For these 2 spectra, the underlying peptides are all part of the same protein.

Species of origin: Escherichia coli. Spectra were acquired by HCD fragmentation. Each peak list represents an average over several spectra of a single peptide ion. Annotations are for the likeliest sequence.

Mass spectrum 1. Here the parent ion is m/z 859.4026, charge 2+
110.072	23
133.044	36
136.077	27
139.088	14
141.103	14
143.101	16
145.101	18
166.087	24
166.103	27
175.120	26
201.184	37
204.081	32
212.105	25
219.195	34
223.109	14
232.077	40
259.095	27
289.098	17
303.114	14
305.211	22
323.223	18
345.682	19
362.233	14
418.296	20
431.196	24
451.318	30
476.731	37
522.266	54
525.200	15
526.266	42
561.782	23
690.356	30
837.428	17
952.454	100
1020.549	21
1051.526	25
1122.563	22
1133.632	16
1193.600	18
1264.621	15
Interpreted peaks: {"952.454": "b6", "522.266": "b2", "133.044": "immonium C(cam)", "690.356": "b4", "1051.526": "b7", "166.087": "y1", "431.196": "internal-PAFD", "305.211": "intact tag", "1122.563": "b8", "1193.600": "b9", "837.428": "b5", "289.098": "internal-C(cam)AG", "1264.621": "b10", "223.109": "y2", "362.233": "b1", "303.114": "internal-AAC(cam)"}
Top candidate: (itraq8)-GC(cam)PAFDVAAAC(cam)AGF - 0.99

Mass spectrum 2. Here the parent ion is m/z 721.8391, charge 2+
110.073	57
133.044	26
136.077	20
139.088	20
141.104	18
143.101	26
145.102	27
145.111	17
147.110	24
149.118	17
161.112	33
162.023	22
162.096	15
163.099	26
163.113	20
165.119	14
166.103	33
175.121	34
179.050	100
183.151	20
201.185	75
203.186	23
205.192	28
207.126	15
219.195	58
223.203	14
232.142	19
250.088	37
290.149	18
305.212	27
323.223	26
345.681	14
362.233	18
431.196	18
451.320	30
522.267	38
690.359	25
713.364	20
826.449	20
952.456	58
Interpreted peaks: {"179.050": "y1", "952.456": "b6", "522.267": "b2", "250.088": "y2", "305.212": "intact tag", "133.044": "immonium C(cam)", "690.359": "b4", "431.196": "internal-PAFD", "362.233": "b1"}
Top candidate: (itraq8)-GC(cam)PAFDVAAAC(cam) - 0.99

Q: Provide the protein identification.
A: Beta-ketoacyl-[acyl-carrier-protein] synthase III (fabH, P0A6R0).

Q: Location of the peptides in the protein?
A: GCPAFDVAAAC (102-112), GCPAFDVAAACAGF (102-115).

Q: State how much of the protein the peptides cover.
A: The covered part amounts to 14 of 317 residues (4%).